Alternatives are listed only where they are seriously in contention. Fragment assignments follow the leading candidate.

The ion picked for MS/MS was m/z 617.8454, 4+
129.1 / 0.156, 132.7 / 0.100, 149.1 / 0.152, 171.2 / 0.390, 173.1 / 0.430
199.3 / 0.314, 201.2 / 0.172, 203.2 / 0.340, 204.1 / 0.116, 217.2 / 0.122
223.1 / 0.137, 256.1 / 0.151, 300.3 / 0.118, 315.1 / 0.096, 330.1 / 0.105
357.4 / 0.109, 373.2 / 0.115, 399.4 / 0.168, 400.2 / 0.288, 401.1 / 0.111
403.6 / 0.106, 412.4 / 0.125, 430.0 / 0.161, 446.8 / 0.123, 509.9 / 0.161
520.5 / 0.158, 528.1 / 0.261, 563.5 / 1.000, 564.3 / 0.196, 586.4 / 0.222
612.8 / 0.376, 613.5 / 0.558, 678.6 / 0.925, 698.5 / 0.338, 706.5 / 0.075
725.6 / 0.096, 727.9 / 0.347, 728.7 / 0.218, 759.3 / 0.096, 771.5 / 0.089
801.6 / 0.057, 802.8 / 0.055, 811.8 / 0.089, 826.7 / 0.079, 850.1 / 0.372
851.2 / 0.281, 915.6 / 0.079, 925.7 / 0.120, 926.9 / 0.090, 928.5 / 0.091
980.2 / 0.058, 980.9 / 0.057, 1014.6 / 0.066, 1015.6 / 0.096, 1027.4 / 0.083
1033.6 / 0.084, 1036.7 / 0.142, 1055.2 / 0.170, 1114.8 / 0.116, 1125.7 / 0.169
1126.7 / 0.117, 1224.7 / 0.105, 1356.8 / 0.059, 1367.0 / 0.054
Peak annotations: y3 (400.2); y6 (698.5); y8 (925.7); y9^2 (528.1); y10 (1125.7); y10^2 (563.5); y11 (1224.7); y12^2 (678.6); y13^2 (727.9); y14^2 (801.6); y15^2 (850.1); b2 (199.3); b3 (300.3); b4 (399.4); b9 (1014.6); y9-H2O (1036.7); a2 (171.2); y3+i (401.1); y10+i (1126.7)
Assignment: VVTVLEEPFVMVAENILGQPKR [99%]
Modifications: none; Calculated monoisotopic mass: 2467.3509 Da; Error: +0.7 ppm; Cleavages seen: 13 of 21; From protein: Glutamate receptor ionotropic, delta-1 (Grid1, Q61627); Species: Mus musculus; Precursor neutral mass: 2467.352 Da; Residues the ladder does not order: L5-E7, N15-I16, L17-Q19, P20-R22

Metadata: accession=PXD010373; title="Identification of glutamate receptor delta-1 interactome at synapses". Sample: Mus musculus. Digestion enzyme: trypsin. Setup: Orbitrap Fusion Lumos, HCD. Fragment tolerance: 0.5 m/z.